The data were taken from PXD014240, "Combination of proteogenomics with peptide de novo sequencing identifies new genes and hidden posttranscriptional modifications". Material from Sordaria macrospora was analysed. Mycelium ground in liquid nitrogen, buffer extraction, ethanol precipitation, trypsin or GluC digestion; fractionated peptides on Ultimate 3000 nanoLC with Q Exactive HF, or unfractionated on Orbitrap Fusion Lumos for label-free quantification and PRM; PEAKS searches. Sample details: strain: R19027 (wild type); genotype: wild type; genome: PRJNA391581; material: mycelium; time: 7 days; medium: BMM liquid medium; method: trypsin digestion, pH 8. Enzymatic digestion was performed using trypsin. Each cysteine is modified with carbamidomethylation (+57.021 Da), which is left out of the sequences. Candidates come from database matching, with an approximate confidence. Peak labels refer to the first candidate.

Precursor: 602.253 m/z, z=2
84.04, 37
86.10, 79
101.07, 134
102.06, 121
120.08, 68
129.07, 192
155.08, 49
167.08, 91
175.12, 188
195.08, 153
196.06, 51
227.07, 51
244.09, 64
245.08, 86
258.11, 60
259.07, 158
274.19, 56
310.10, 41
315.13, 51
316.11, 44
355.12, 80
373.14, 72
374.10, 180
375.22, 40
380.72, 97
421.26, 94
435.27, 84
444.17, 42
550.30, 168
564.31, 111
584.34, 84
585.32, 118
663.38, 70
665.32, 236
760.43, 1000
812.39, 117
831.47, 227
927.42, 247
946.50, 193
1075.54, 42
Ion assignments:
- y1 +R, 175.12
- y2 +V, 274.19
- y3 +F, 421.26
- y4 +E, 550.30
- y5 +D, 665.32
- y6 +F, 812.39
- y7 +D, 927.42
- b2-H2O, 259.07
- b3-H2O, 374.10
- a1, 102.06
- immonium E-H2O, 84.04
- immonium F, 120.08
Sequence: EM[Oxidation]DFDEFVR (99%)
Elemental formula: C52H74N12O19S
Bond coverage: 7 of 8
Protein match: EF-hand domain-containing protein (SMACR_12786, A0A8S8ZSC3)
Location: 58-66
Precursor neutral mass: 1202.491 Da
Order not fixed by the main ion series: E1-M2
Further peaks fit a co-eluting peptide: GAEDAPVEFLR, 2+, precursor 602.30. Ions: b2 129.07, b3 258.11, b4 373.14, y3 435.27, b5 444.17, y4 564.31, y5 663.38, y6 760.43, y7 831.47, y8 946.50, y9 1075.54